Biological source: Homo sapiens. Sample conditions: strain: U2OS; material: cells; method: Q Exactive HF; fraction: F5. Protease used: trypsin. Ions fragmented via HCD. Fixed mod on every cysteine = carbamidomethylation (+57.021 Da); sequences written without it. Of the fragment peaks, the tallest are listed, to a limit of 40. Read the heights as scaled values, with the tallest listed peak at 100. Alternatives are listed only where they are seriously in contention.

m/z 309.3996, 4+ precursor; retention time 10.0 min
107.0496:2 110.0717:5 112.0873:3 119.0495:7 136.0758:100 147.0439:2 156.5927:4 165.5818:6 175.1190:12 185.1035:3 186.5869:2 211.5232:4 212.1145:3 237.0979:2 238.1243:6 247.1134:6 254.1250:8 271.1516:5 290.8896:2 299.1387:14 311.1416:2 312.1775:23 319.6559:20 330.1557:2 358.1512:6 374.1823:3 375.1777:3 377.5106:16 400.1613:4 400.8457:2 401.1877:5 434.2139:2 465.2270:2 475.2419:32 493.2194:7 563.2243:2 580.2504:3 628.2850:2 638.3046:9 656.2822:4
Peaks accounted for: y1 +R 175.12; y2 +H 312.18; y2++ 156.59; y3 +Y 475.24; y3++ 238.12; y4 +Y 638.30; y4++ 319.66; y5++ +Y 401.19; y7+++ +RY 374.18; b2 +NR 271.15; b3 +Y 434.21; y4-NH3++ 311.14; b2-NH3 254.13; b4-NH3 580.25; imm(H) 110.07; imm(R-NH3) 112.09; imm(Y) 136.08
Possible identities: {"NRYYYYHR": "secure"}
PTMs: none
Molecular formula: C58H75N17O14
Calculated monoisotopic mass: 1233.5679 Da
Intensity explained: 70%
Cleavages seen: 7 of 7
From protein: NADH dehydrogenase [ubiquinone] 1 beta subcomplex subunit 10 (NDUFB10, O96000)
Position in protein: 53-60
Neutral mass: 1233.569 Da
Order not shown by the fragments: none